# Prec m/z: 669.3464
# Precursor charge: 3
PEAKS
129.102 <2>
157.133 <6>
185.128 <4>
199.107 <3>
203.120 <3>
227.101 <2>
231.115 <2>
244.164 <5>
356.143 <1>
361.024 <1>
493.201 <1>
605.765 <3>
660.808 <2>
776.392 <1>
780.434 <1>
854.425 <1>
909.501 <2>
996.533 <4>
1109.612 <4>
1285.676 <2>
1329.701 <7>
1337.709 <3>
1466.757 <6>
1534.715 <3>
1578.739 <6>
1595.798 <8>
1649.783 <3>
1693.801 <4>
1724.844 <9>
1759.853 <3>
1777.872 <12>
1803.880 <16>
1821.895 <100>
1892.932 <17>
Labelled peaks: 244.164 -> y2 +PK, 1329.701 -> y12, 1466.757 -> y13 +H, 1595.798 -> y14 +E, 1724.844 -> y15 +E, 1821.895 -> y16 +P, 1892.932 -> y17 +A, 185.128 -> b2 +IA, 129.102 -> y1-H2O, 1803.880 -> y16-H2O, 157.133 -> a2, 199.107 -> internal PE-CO, 227.101 -> internal PE, 356.143 -> internal PEE, 493.201 -> internal PEEH
Proposed sequence: IAPEEHPVLLTEAPLNPK with a calcium ion in place of two protons (+37.947 Da); the site is not settled
Probability: 0.40
Other contenders: another sequence or form, probability 0.60
Measured neutral mass: 2005.017 Da

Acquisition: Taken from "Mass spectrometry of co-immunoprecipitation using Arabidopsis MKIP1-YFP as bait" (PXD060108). Material from Arabidopsis thaliana was analysed. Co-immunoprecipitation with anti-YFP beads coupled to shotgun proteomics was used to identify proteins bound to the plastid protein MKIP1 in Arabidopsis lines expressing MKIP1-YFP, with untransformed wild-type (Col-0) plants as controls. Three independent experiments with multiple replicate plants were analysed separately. Digestion: trypsin. What were the spectra measured on? Q Exactive. The software merged each recognised isotope cluster into one peak at charge 1.